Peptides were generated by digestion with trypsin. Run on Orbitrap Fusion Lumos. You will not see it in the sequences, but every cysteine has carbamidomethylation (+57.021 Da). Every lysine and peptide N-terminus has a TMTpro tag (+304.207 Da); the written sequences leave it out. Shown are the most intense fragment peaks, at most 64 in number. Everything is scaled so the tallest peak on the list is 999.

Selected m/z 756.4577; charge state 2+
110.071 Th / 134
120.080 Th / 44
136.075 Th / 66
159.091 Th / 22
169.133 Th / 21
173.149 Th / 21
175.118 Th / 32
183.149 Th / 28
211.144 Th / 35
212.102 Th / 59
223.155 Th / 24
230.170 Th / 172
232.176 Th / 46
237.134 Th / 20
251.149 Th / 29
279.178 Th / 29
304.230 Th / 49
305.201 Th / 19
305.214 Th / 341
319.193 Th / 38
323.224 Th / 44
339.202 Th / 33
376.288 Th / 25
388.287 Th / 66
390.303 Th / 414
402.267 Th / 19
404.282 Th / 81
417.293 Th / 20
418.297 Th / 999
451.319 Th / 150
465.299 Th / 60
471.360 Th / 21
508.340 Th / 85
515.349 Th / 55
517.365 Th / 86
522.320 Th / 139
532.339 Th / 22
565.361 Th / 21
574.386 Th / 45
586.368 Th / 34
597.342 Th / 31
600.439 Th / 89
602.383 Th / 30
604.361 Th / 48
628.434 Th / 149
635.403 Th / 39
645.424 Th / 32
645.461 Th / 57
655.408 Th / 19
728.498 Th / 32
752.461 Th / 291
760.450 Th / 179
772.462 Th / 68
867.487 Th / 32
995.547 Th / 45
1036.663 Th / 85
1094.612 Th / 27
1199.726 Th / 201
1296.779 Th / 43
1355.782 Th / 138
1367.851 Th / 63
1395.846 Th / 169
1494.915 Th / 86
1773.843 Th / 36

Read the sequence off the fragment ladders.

The precursor's neutral mass is 1510.901 Da, given m/z 756.4577 and charge 2+.

In the y series, reading runs from the C-terminus and begins at water plus a proton (19.018):
y1 451.319: +432.301 = K(+304.21)
y2 508.340: +57.021 = G
y3 655.408: +147.068 = F
y4 752.461: +97.053 = P
y5 867.487: +115.026 = D
y? 995.547: +128.060 = possibly Q, or A + G
y? 1094.612: +99.065 = V
What is left from the last y ion to MH+: 417.30 = L/I with the terminal +304.21

The b series goes from the N-terminus, and its starting value is a proton (1.007):
b1 418.297: +417.290 = L/I with the terminal +304.21
b2 517.365: +99.068 = V
b3 574.386: +57.021 = G
b4 645.424: +71.038 = A
b5 760.450: +115.026 = D

Peptide matched to the spectrum: LVGADPFGK, computed mass 1510.900 Da. The ladders do not distinguish L from I.

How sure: near certain
Interpreted peaks:
120.080 Imm-F
305.214 cleaved tag
390.303 a1
418.297 b1
451.319 y1
508.340 y2
517.365 b2
574.386 b3
645.424 b4
655.408 y3
752.461 y4
760.450 b5
867.487 y5
995.547 y7
1094.612 y8